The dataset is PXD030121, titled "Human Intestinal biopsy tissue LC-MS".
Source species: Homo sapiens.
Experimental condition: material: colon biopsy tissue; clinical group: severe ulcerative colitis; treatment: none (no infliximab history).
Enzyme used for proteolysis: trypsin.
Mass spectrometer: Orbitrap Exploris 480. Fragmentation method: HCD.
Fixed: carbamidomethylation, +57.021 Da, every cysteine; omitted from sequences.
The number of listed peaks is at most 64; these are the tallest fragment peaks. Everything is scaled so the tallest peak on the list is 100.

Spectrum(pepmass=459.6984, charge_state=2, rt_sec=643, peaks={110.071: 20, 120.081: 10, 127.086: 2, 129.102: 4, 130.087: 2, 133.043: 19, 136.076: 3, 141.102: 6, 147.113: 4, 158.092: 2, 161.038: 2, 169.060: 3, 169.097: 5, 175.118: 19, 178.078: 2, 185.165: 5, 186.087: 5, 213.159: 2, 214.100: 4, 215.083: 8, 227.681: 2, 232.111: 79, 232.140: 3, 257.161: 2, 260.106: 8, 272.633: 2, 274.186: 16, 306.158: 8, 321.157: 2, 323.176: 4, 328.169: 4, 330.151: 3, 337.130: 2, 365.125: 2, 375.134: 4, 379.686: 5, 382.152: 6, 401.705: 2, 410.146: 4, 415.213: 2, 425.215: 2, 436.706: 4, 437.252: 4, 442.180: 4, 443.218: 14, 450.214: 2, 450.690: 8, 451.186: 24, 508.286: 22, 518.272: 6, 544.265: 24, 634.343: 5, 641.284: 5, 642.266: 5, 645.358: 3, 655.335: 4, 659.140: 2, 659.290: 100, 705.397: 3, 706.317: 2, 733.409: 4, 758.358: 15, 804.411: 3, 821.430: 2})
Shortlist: {"CVHSQCK": 0.35}
Peak assignments: 110.071 (imm H), 129.102 (y(1)-H2O), 130.087 (y(1)-NH3), 133.043 (a(1)), 147.113 (y(1)), 232.111 (a(2)), 260.106 (b(2)), 330.151 (y(5)^2), 379.686 (y(6)^2), 450.690 (prec-H2O^2), 451.186 (prec-NH3^2), 641.284 (y(5)-H2O), 642.266 (y(5)-NH3), 659.290 (y(5)), 758.358 (y(6))